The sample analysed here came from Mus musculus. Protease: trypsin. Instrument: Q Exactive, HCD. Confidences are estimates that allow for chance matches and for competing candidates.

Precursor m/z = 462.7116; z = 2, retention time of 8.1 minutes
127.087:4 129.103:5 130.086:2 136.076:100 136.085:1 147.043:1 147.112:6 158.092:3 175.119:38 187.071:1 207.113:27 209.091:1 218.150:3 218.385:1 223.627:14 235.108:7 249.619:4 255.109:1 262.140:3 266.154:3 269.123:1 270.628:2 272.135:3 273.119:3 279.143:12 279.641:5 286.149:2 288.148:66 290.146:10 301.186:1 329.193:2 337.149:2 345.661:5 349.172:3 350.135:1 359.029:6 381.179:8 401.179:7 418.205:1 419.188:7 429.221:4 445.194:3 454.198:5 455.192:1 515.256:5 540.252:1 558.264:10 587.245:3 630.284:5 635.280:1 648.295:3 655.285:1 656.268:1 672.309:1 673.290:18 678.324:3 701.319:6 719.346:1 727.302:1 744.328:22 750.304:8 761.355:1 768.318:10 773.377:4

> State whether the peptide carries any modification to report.
No modifications to list.

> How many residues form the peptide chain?
7 residues in total.

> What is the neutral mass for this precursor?
Multiplying (m/z − 1.00728) by 2 gives a neutral mass of 923.409 Da.

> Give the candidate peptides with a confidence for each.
{"YADERDR": 0.99}

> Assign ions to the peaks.
136.076	Imm-Y
288.148	y4²⁺
175.119	y1
207.113	a2
744.328	y6-NH3
673.290	y5-NH3
279.143	y4-H2O²⁺
558.264	y4-NH3
290.146	y2
750.304	b6
381.179	y6²⁺
401.179	internal-DER
235.108	b2
345.661	y5²⁺
454.198	p-NH3²⁺
429.221	y3-NH3
272.135	y2-H2O
158.092	y1-NH3
273.119	y2-NH3
337.149	y5-NH3²⁺
286.149	internal-ER
761.355	y6
350.135	b3
635.280	b5
672.309	y5-H2O
187.071	internal-AD

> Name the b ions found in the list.
b2, b3, b5 and b6.

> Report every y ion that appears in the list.
y1, y2, y4, y5 and y6.

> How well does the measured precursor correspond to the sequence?
That is an error of -1.1 ppm, since the calculated m/z is 462.7121.